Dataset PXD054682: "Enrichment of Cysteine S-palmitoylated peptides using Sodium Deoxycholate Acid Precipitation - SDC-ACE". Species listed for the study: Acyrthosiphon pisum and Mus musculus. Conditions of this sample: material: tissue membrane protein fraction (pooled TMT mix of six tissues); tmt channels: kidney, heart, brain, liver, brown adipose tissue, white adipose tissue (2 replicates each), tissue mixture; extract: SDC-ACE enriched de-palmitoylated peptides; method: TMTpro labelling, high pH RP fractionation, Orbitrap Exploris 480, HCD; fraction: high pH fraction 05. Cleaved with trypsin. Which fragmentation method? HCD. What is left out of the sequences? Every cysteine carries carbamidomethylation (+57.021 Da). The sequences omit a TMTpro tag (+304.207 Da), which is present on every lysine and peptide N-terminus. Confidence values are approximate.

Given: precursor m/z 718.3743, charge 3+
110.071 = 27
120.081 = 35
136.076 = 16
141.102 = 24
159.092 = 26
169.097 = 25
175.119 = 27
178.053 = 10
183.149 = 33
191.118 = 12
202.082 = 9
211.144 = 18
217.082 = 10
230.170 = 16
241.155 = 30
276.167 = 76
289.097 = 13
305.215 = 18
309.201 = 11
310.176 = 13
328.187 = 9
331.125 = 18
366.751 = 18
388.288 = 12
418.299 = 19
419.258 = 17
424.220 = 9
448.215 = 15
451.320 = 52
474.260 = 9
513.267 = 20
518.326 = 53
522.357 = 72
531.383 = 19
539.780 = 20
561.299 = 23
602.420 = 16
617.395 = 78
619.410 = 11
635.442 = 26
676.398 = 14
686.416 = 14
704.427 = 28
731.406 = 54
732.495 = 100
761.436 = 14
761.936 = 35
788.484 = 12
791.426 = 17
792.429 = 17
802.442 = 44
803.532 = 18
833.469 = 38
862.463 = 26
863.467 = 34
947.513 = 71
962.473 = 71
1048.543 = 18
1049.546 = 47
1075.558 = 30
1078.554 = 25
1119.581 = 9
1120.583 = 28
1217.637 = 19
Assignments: 175.119 -> y1 +R | 276.167 -> y2 +T | 448.215 -> y4 +GD | 561.299 -> y5 +I | 731.406 -> y7 +GI | 802.442 -> y8 +A | 962.473 -> y9 +C | 1075.558 -> y10 +L | 419.258 -> b1 +N | 518.326 -> b2 +V | 617.395 -> b3 +V | 704.427 -> b4 +S | 833.469 -> b5 +E | 947.513 -> b6 +N | 1078.554 -> b7 +M | 686.416 -> b4-H2O | 289.097 -> int. CAG | 331.125 -> int. SEN | 305.215 -> intact tag
Top candidate: NVVSENMLCAGIIGDTR (prob. 99%)
Elemental formula: C83[13C]7H154N24[15N]2O30S2
Theoretical neutral mass: 2152.0941 Da
Intensity explained: 41%
Cleavages seen: 14 of 16
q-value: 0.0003
Measured neutral mass: 2152.101 Da
Residues whose order the peaks leave open: G11-I12, G14-D15